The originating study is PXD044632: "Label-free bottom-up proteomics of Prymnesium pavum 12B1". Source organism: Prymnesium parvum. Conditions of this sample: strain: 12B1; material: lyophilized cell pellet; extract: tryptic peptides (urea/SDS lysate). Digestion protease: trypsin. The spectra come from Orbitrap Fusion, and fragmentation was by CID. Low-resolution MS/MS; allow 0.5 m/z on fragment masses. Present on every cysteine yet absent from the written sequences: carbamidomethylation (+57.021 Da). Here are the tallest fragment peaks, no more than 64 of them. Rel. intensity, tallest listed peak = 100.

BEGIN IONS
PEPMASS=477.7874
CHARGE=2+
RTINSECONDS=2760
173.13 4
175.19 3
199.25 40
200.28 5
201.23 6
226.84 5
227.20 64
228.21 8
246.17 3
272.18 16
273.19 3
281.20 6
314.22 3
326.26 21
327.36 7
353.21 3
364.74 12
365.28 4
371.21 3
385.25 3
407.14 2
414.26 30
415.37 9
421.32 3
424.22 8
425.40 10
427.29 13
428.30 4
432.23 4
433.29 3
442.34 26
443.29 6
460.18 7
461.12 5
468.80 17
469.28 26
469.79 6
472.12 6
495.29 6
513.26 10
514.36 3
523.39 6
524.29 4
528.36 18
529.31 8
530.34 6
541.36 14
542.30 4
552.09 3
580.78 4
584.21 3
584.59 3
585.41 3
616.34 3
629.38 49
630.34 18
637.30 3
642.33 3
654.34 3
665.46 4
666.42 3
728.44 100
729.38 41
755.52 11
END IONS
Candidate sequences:
  LLVTNPAAR (prob. 99%)
Modifications: none; Molecular formula: C42H75N13O12; Calculated monoisotopic mass: 953.5658 Da; Error: -5.8 ppm; Share of listed intensity explained: 65%; Protein's organism: Prymnesium parvum; Precursor neutral mass: 953.560 Da; Residues the ladder does not order: P6-A7
Fragment annotation: 175.19 y1 | 199.25 a2 | 227.20 b2 | 246.17 y2 | 326.26 b3 | 364.74 y7(2+) | 414.26 y4 | 415.37 y4 M+1 | 427.29 b4 | 428.30 b4 M+1 | 468.80 parent-H2O(2+) | 523.39 b5-H2O | 528.36 y5 | 529.31 y5 M+1 | 541.36 b5 | 542.30 b5 M+1 | 629.38 y6 | 630.34 y6 M+1 | 728.44 y7 | 729.38 y7 M+1